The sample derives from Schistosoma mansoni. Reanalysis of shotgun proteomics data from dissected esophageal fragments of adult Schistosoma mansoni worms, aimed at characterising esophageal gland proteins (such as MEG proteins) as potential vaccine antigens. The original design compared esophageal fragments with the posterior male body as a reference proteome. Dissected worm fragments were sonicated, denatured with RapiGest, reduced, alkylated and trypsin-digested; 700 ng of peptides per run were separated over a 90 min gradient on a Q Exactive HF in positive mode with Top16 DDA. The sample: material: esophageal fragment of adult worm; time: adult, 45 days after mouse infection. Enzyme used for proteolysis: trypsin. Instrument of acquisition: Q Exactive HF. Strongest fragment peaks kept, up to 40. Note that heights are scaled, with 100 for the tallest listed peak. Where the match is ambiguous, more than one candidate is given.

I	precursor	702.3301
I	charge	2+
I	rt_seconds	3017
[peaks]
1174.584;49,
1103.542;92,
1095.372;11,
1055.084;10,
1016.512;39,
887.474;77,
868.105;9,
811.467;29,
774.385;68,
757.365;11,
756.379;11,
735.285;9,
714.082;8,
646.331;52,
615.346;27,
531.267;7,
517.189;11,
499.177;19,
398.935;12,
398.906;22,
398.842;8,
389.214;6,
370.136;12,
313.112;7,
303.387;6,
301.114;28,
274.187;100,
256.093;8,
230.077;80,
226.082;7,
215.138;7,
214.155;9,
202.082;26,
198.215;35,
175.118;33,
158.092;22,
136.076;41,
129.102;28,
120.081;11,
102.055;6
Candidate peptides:
1. (+57.02)-GDASEIQWADVR, more likely than not
Observed mass: 1402.646 Da
Ions assigned: 175.12 = y1+ +R, 274.19 = y2+ +V, 389.21 = y3+ +D, 646.33 = y5+ +WA, 774.39 = y6+ +Q, 887.47 = y7+ +I, 1016.51 = y8+ +E, 1103.54 = y9+ +S, 1174.58 = y10+ +A, 230.08 = b2+ +(+57.02)-GD, 301.11 = b3+ +A, 517.19 = b5+ +SE, 158.09 = y1-NH3+, 756.38 = y6-H2O+, 757.37 = y6-NH3+, 370.14 = b4-H2O+, 499.18 = b5-H2O+, 202.08 = a2+, 102.06 = immonium E